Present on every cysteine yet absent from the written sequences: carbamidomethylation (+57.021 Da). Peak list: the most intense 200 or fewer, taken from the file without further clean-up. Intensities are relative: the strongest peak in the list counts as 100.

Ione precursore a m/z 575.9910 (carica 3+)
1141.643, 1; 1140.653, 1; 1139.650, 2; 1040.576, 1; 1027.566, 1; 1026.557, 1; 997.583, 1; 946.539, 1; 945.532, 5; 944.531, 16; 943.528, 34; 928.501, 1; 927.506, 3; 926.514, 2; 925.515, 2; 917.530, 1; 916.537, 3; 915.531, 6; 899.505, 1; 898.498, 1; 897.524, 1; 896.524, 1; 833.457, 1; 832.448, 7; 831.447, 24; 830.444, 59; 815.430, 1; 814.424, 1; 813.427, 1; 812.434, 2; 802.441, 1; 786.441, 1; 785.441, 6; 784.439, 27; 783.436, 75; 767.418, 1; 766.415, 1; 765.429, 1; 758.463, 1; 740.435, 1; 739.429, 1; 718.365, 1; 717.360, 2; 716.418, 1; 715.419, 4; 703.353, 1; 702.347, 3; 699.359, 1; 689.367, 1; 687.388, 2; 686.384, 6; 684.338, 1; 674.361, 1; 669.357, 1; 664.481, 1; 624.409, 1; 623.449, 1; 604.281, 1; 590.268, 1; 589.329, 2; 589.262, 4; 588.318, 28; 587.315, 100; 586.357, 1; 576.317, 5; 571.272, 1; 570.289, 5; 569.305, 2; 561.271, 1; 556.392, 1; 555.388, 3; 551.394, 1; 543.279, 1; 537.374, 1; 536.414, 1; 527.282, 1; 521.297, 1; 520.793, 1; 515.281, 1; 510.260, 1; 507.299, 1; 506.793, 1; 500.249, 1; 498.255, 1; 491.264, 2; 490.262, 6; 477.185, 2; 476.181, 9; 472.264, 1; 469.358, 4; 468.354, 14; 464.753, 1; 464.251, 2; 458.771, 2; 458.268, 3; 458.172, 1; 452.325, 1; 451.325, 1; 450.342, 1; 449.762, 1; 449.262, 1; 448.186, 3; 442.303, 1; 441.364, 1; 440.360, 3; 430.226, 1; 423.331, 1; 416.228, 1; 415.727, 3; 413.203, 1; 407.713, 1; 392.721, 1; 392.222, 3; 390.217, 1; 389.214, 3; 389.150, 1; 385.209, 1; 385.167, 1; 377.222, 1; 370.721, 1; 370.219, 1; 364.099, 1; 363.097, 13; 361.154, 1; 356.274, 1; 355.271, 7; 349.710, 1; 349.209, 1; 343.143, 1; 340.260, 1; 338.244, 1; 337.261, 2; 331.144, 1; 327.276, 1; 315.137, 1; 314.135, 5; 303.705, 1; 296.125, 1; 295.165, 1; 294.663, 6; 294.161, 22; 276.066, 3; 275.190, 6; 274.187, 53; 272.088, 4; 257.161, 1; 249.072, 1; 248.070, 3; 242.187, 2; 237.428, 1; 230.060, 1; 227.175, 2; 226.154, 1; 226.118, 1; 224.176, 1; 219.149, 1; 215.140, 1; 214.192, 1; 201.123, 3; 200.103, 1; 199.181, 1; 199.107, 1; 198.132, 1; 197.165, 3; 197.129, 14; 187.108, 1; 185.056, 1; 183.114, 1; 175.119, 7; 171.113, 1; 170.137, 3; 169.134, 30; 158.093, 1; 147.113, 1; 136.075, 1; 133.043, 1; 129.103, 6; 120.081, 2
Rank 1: KLLISCDIPVPTDVR, 99%
Calculated monoisotopic mass: 1724.9495 Da; Mass error: +1.0 ppm; Intensity explained: 89%; Protein: Phosphoglycerate kinase (pgk, Q7N7Z5); Protein positions: 244-258; Observed mass: 1724.951 Da; Stretches of unproven order: K1-L2
Assignments:
  175.119 y(1)
  274.187 y(2)
  389.214 y(3)
  490.262 y(4)
  587.315 y(5)
  294.161 y(5)++
  686.384 y(6)
  783.436 y(7)
  392.222 y(7)++
  896.524 y(8)
  242.187 b(2)
  355.271 b(3)
  468.354 b(4)
  555.388 b(5)
  715.419 b(6)
  830.444 b(7)
  415.727 b(7)++
  943.528 b(8)
  472.264 b(8)++
  1040.576 b(9)
  520.793 b(9)++
  1139.650 b(10)
  158.093 y(1)-NH3
  257.161 y(2)-NH3
  569.305 y(5)-H2O
  570.289 y(5)-NH3
  765.429 y(7)-H2O
  766.415 y(7)-NH3
  224.176 b(2)-H2O
  337.261 b(3)-H2O
  338.244 b(3)-NH3
  169.134 b(3)-H2O++
  450.342 b(4)-H2O
  451.325 b(4)-NH3
  537.374 b(5)-H2O
  349.209 b(6)-H2O++
  812.434 b(7)-H2O
  925.515 b(8)-H2O
  214.192 a(2)
  327.276 a(3)
  440.360 a(4)
  802.441 a(7)
  915.531 a(8)
  171.113 int. PT-CO
  183.114 int. IS-H2O
  197.129 int. PV
  199.107 int. PT
  199.181 int. LL-CO
  201.123 int. IS
  227.175 int. LL
  230.060 int. SC-H2O
  248.070 int. SC
  276.066 int. CD
  296.125 int. PTD-H2O
  314.135 int. PTD
  340.260 int. LLI
  343.143 int. ISC-H2O
  361.154 int. ISC
  363.097 int. SCD
  389.150 int. CDI
  413.203 int. VPTD
  476.181 int. ISCD
  510.260 int. PVPTD
  133.043 imm(C(cam))
  198.132 int. PV iso1
  249.072 int. SC iso1
  275.190 y(2) iso1
  294.663 y(5)++ iso1
  295.165 y(5)++ iso2
  315.137 int. PTD iso1
  356.274 b(3) iso1
  364.099 int. SCD iso1
  390.217 y(3) iso1
  392.721 y(7)++ iso1
  416.228 b(7)++ iso1
  441.364 a(4) iso1
  469.358 b(4) iso1
  477.185 int. ISCD iso1
  491.264 y(4) iso1
  521.297 b(9)++ iso1
  556.392 b(5) iso1
  588.318 y(5) iso1
  589.329 y(5) iso2
  687.388 y(6) iso1
  716.418 b(6) iso1
  767.418 y(7)-NH3 iso1
  784.439 y(7) iso1
  785.441 y(7) iso2
  786.441 y(7) iso3
  813.427 b(7)-H2O iso1
  814.424 b(7)-H2O iso2
  831.447 b(7) iso1
  832.448 b(7) iso2
  833.457 b(7) iso3
  897.524 y(8) iso1
  916.537 a(8) iso1
  917.530 a(8) iso2
  926.514 b(8)-H2O iso1
  944.531 b(8) iso1
  945.532 b(8) iso2
  946.539 b(8) iso3
  1140.653 b(10) iso1
  1141.643 b(10) iso2

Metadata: organism=Photorhabdus laumondii. Protein cleavage by trypsin. MS used: Q Exactive.